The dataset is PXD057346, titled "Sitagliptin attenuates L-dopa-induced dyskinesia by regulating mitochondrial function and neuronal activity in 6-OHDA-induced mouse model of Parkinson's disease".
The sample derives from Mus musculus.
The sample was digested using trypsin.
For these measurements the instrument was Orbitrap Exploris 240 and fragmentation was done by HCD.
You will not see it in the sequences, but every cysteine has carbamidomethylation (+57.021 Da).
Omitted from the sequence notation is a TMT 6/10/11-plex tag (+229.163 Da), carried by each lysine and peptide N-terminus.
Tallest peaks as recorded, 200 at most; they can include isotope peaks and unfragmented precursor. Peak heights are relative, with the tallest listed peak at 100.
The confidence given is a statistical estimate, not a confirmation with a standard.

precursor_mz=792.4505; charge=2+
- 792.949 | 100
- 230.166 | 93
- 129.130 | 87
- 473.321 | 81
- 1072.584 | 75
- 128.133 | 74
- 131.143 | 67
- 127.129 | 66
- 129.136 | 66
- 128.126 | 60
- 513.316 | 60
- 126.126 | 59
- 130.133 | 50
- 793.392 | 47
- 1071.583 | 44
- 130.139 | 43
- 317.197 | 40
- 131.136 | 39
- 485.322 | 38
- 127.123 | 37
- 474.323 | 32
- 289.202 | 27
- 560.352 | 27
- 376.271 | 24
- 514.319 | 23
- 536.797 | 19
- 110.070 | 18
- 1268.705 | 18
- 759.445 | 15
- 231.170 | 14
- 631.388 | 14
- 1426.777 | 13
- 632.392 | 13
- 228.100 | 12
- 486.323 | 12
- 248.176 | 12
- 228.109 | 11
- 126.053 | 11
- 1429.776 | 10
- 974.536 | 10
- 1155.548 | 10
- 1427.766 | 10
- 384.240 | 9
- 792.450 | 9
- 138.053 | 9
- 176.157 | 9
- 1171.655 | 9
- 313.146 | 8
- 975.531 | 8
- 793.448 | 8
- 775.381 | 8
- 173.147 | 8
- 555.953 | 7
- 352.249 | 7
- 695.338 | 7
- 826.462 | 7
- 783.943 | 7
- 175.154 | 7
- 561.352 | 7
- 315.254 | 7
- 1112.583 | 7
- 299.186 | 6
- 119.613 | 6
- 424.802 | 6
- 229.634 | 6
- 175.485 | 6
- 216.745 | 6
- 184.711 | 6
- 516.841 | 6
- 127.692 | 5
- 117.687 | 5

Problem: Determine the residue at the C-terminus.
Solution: That is lysine (K).

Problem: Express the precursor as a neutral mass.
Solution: 1582.886 Da, where the mass equals 2 times (m/z − 1.00728).

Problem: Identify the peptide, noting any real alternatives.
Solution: SPVPSQQASPK - almost certain

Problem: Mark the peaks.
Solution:
126.126  reporter
127.123  reporter
127.129  reporter
128.126  reporter
128.133  reporter
129.130  reporter
129.136  reporter
130.133  reporter
130.139  reporter
131.136  reporter
131.143  reporter
230.166  cleaved tag
231.170  cleaved tag 13C
289.202  a1
313.146  internal PSQ
317.197  b1
376.271  y1
473.321  y2
474.323  y2 13C
485.322  a3
486.323  a3 13C
513.316  b3
514.319  b3 13C
560.352  y3
561.352  y3 13C
631.388  y4
759.445  y5
783.943  precursor-NH3²⁺
792.450  precursor²⁺
974.536  y7
975.531  y7 13C
1071.583  y8

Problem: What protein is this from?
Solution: Protein piccolo (Pclo, Q9QYX7), residues 617 to 627.

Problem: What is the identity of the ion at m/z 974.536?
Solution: The peak at m/z 974.536 is assigned to y7, which represents the last 7 residues (SQQASPK), charge 1+.